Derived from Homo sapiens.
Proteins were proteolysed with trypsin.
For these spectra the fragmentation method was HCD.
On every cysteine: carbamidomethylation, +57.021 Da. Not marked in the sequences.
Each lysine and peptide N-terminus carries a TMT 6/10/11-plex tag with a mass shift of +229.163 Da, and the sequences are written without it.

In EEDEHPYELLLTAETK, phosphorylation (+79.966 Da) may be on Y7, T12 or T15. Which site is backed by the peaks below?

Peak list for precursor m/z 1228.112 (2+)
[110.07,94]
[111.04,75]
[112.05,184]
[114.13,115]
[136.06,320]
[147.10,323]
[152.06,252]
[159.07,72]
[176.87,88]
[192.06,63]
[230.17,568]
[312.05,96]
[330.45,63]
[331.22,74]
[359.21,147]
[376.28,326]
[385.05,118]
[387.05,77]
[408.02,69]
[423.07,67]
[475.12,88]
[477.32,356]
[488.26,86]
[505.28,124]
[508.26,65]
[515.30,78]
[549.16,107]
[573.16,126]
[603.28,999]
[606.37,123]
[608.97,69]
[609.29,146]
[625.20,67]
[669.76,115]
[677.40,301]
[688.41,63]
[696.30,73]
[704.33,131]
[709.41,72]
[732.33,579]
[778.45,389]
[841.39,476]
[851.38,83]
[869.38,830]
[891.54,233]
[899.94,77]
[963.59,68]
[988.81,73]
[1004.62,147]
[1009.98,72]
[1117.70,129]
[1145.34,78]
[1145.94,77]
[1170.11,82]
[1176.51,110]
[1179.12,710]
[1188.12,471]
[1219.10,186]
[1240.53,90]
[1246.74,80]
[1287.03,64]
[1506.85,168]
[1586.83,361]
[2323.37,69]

The modification is placed on Y7, which gives EEDEHPY[+79.9663]ELLLTAETK. For y5 at 778.45, y6 at 891.54 and y7 at 1004.62, Y7 gives a match and placement on T12 gives none. Fits Y7, not T15: y2 at 477.32, y4 at 677.40 and y5 at 778.45.

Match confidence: 0.99
Annotated peaks:
603.28 b3
869.38 b5
1179.12 precursor-98^2
732.33 b4
230.17 intact tag
841.39 a5
778.45 y5
1586.83 y11
477.32 y2
376.28 y1
677.40 y4
891.54 y6
1219.10 precursor-18^2
359.21 b1
1004.62 y7
704.33 a4
1117.70 y8
606.37 y3
669.76 b8^2
110.07 immonium H
488.26 b2
851.38 b5-18
1246.74 y9
331.22 a1
696.30 int PY[+79.9663]ELL